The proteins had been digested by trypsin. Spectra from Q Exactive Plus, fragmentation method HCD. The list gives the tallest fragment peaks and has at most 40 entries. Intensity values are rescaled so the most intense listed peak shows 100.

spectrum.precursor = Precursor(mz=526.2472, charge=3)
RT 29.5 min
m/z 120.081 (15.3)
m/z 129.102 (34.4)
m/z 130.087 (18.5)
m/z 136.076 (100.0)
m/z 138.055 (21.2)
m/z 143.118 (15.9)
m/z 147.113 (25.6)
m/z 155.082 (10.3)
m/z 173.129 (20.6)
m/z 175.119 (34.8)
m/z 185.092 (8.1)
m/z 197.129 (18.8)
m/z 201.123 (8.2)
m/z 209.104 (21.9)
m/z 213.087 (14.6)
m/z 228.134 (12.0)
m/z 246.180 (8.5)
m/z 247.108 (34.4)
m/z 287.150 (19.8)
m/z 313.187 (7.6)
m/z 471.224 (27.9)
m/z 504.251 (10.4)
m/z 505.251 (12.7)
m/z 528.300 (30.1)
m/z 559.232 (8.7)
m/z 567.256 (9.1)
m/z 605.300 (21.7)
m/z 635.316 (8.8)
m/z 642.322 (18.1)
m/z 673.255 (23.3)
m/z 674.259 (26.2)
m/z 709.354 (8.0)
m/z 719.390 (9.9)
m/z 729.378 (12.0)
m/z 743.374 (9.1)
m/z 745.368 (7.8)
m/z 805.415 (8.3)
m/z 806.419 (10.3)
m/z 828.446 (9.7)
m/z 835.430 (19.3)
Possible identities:
#1 HADYADVSLTQNSR (90%)
Modifications: none | Theoretical neutral mass: 1575.7277 Da | Precursor mass error: -5.1 ppm | Bonds covered: 6 of 13
Identified fragments:
| m/z | ion |
|---|---|
| 136.076 | Imm-Y |
| 175.119 | y1 |
| 209.104 | b2 |
| 504.251 | y4 |
| 605.300 | y5 |
| 673.255 | b6 |
| 805.415 | y7 |